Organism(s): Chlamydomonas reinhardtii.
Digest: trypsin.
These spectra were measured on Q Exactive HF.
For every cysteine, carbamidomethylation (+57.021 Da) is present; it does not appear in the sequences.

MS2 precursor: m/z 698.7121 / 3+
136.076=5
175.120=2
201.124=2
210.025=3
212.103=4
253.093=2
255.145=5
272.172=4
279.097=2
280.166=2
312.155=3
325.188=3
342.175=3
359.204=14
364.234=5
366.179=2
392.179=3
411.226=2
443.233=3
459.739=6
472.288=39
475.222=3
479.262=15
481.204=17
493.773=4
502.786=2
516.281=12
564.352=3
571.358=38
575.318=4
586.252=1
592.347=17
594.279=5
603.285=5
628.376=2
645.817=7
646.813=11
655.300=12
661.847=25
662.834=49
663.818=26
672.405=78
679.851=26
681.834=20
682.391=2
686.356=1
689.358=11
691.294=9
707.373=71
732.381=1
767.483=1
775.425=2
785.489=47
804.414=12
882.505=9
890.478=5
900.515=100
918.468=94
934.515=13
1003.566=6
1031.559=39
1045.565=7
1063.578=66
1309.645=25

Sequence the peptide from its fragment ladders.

A neutral mass of 2093.114 Da follows from the precursor at m/z 698.7121 with charge 3+.

y ladder, starting at 19.018 for water plus a proton, read from the C-terminus:
y1 175.120: +156.102 = R
y2 272.172: +97.052 = P
y3 359.204: +87.032 = S
y4 472.288: +113.084 = L/I
y5 571.358: +99.070 = V
y6 672.405: +101.047 = T
y7 785.489: +113.084 = L/I
y8 900.515: +115.026 = D
y9 1063.578: +163.063 = Y
From the last y ion to the intact peptide (MH+): 1030.54 = a gap (residues unknown)

Reading the b ions from the N-terminus, with a proton (1.007) as the start:
b ion 364.234: +363.227 = a gap (residues unknown)
b ion 479.262: +115.028 = D
b ion 592.347: +113.085 = L/I
b ion 707.373: +115.026 = D
b ion 918.468: +211.095 = a gap that fits N + P (order open)
b ion 1031.559: +113.091 = L/I
b ion 1309.645: +278.086 = a gap that fits D + Y, or M + M(+15.99) (order open)

Combined: {363.227}DLD{211.095}LYDLTVLSPR. These steps give only the mass of each gap. L is written for L/I.

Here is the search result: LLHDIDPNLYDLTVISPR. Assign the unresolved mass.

363.227: LLH, 363.227 by calculation
211.095: PN, 211.096 by calculation
Total: 2093.116 Da calculated, 2093.114 Da from the precursor.

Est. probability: 99%
Identified fragments: 175.12 y1, 272.17 y2, 359.20 y3, 472.29 y4, 571.36 y5, 672.41 y6, 785.49 y7, 900.52 y8, 1063.58 y9, 364.23 b3, 479.26 b4, 592.35 b5, 707.37 b6, 918.47 b8, 459.74 b8++, 1031.56 b9, 516.28 b9++, 1309.65 b11, 255.15 y2-NH3, 342.18 y3-NH3, 767.48 y7-H2O, 882.51 y8-H2O, 1045.57 y9-H2O, 689.36 b6-H2O, 646.81 b11-NH3++, 564.35 a5, 890.48 a8, 201.12 int. TV, 212.10 int. PN, 253.09 int. HD, 279.10 int. YD, 325.19 int. PNL, 366.18 int. LHD, 481.20 int. HDID, 136.08 immonium Y